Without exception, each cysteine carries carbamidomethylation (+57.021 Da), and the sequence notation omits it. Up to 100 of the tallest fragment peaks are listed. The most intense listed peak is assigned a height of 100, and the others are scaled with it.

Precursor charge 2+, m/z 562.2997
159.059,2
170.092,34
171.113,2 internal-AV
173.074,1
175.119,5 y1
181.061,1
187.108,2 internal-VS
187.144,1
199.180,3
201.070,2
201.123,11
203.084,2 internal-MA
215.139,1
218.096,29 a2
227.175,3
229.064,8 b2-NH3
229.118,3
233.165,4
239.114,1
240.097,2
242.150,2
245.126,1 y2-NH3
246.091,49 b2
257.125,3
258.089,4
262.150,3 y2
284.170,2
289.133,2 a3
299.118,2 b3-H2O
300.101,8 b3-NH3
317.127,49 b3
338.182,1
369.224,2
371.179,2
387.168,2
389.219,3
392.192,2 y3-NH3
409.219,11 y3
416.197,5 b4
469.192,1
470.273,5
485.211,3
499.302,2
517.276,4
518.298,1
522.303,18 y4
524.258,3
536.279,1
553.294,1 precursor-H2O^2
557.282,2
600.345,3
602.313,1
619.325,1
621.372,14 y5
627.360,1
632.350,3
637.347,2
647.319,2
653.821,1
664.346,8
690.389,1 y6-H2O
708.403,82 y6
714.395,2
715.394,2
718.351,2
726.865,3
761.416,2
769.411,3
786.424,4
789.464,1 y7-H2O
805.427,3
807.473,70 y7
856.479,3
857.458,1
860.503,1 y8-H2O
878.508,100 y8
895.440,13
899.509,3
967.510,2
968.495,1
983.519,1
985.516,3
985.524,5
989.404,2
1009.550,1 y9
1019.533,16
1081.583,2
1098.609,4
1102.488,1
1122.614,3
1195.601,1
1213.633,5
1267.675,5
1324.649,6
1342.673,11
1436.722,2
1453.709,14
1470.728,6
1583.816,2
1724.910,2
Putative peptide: NMAVSVLFSR
Confidence: firm, 99%
PTMs: none
Formula: C49H82N14O14S
Mass error: -0.6 ppm
Backbone bonds with an ion: 9 of 9
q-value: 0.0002
Species: Nematostella vectensis
Precursor neutral mass: 1122.585 Da
Residues the ladder does not order: none

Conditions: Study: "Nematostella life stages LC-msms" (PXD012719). Sample species: Nematostella vectensis. The digesting enzyme was trypsin. The instrument in this experiment was Q Exactive. Multiply charged fragments may be listed at their singly charged m/z, since the data were charge-deconvoluted.